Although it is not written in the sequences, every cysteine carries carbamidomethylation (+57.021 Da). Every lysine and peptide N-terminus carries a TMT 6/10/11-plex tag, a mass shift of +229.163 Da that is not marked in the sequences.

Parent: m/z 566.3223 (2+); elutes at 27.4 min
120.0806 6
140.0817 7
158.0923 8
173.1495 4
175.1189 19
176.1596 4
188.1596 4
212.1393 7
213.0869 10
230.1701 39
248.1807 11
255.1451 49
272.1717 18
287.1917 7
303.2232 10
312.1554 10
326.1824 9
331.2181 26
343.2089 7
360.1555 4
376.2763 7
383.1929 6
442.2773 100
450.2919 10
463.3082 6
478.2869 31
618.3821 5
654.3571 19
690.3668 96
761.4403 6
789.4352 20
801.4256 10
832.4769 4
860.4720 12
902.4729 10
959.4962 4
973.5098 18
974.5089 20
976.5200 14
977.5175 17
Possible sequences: {"TFPDVAPR": "confident"}
Modifications: only the fixed ones
Mass error: +1.2 ppm
Backbone bonds with an ion: 6 of 7
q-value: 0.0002
Source protein: Nischarin (Nisch, Q4G017)
Taxon: Rattus norvegicus
Neutral mass: 1130.630 Da
Order not fixed by the main ion series: P3-D4
Ion assignments: y1+ +R 175.1189 | y2+ +P 272.1717 | y3+ +A 343.2089 | y4+ +V 442.2773 | y6+ +PD 654.3571 | y7+ +F 801.4256 | b1+ +T 331.2181 | b2+ +F 478.2869 | b4+ +PD 690.3668 | b5+ +V 789.4352 | b6+ +A 860.4720 | y1-NH3+ 158.0923 | y2-NH3+ 255.1451 | y3-NH3+ 326.1824 | a1+ 303.2232 | a2+ 450.2919 | a5+ 761.4403 | a6+ 832.4769 | internal-PD 213.0869 | internal-PDV 312.1554 | internal-FPD 360.1555 | internal-PDVA 383.1929 | imm(F) 120.0806 | whole tag 230.1701

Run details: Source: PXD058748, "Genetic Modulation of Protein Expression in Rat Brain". In terms of species, the sample is from Rattus norvegicus. The sample: material: whole brain. Cleavage enzyme: trypsin. Run on Orbitrap Fusion, fragmented with HCD.